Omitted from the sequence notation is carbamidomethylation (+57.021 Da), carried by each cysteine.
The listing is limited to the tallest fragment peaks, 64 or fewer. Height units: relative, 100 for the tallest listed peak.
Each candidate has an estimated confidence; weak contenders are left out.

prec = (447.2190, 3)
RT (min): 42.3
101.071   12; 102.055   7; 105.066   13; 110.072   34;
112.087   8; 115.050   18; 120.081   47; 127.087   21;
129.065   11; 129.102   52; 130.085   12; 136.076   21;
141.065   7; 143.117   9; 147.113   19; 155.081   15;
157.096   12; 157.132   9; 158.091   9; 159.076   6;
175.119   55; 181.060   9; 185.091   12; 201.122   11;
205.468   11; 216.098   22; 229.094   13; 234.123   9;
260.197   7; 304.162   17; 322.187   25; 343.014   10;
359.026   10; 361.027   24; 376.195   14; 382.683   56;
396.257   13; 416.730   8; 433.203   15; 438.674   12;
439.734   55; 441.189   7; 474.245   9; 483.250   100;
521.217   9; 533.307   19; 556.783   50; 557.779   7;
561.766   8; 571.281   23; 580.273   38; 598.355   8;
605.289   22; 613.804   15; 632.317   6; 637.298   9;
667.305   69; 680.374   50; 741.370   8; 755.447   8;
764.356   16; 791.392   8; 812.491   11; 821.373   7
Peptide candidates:
1. QYRAGPSFEER [almost certain]
Intensity explained: 30%
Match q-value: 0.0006
Residues the ladder does not order: Q1-A4
Peak annotations:
a1 101.071
E immonium 102.055
R-17 immonium 112.087
F immonium 120.081
Y immonium 136.076
y1-17 158.091
y1 175.119
y2 304.162
y6^2+ 382.683
y3 433.203
y4 580.273
y5 667.305
y6 764.356
y7 821.373

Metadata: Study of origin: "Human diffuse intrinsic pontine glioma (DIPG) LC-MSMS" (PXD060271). Sampled organism(s): Homo sapiens. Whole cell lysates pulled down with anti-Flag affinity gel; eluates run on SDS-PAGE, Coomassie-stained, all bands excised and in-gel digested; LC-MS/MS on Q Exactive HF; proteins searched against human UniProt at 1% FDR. The sample: material: cells; extract: anti-Flag immunoprecipitation. The protein sample was treated with trypsin for digestion. Instrument: Q Exactive HF, HCD.